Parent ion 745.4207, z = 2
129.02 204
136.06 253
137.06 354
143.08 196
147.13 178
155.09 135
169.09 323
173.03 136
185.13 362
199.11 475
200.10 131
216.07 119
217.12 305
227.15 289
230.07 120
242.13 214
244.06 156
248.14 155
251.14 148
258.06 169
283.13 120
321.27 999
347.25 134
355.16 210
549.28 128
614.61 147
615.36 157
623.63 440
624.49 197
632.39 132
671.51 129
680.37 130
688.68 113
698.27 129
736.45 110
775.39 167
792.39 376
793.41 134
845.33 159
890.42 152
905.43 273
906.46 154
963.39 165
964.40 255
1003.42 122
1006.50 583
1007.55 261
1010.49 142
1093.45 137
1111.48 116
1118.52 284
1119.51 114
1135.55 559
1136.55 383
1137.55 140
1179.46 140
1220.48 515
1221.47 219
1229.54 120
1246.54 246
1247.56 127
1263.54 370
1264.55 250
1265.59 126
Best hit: ILQETLNELDK[Label:13C(6)15N(2)]R[Label:13C(6)15N(4)] (99%)
Modified residues: a heavy SILAC label on K11 and a heavy SILAC label on R12
Molecular formula: C51[13C]12H110N12[15N]6O22
Monoisotopic mass: 1488.8267 Da
Intensity explained: 50%
Cleavages seen: 8 of 11
Protein match: Signal transducer and activator of transcription 2 (STAT2, P52630)
Organism: Homo sapiens
Neutral mass: 1488.827 Da
Order not fixed by the main ion series: N7-E8, L9-D10
Peak labels:
  321.27 y_2
  1006.50 y_8
  1135.55 y_9
  199.11 a_2
  1136.55 y_9+i
  792.39 y_6
  1263.54 y_10
  185.13 y_1
  227.15 b_2
  1118.52 y_9-NH3
  905.43 y_7
  1007.55 y_8+i
  1264.55 y_10+i
  1246.54 y_10-NH3
  355.16 b_3
  775.39 y_6-NH3
  906.46 y_7+i
  793.41 y_6+i
  632.39 y_10²⁺
  680.37 b_6-H2O
  698.27 b_6
  549.28 y_4
  1247.56 y_10-NH3+i
  1119.51 y_9-NH3+i
  736.45 p-H2O²⁺

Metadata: Sample: Homo sapiens. Instrument | Orbitrap Fusion. Fragment tolerance: 0.5 m/z.